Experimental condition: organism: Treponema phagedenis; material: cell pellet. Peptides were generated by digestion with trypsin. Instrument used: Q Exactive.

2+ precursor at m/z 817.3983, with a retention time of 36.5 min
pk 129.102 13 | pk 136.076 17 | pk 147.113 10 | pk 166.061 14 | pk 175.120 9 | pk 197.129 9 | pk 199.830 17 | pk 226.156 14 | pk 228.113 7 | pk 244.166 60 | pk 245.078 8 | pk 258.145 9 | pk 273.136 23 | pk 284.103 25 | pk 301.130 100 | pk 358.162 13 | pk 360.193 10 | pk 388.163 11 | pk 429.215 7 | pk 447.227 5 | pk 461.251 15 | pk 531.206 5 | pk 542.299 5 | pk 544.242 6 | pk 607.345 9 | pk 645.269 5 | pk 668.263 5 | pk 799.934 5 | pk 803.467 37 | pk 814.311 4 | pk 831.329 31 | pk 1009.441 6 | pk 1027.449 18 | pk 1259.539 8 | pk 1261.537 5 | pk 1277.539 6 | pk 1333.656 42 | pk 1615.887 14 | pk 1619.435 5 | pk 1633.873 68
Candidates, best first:
* YHSEQADPVYSLPK (confidence 0.99)
Cleavages seen: 8 of 13; Precursor neutral mass: 1632.782 Da; Order taken from the database: Y1-H2, E4-Q5, A6-D7, P8-V9, Y10-S11
Ions assigned:
y1-18: 129.102
Imm-Y: 136.076
y1: 147.113
int(PV): 197.129
y2-18: 226.156
y2: 244.166
a2: 273.136
b2: 301.130
int(PVY): 360.193
b3: 388.163
int(PVYS): 447.227
y5: 607.345
b5: 645.269
y7: 803.467
b7: 831.329
b9-18: 1009.441
b9: 1027.449
b11-18: 1259.539
b11: 1277.539
y12: 1333.656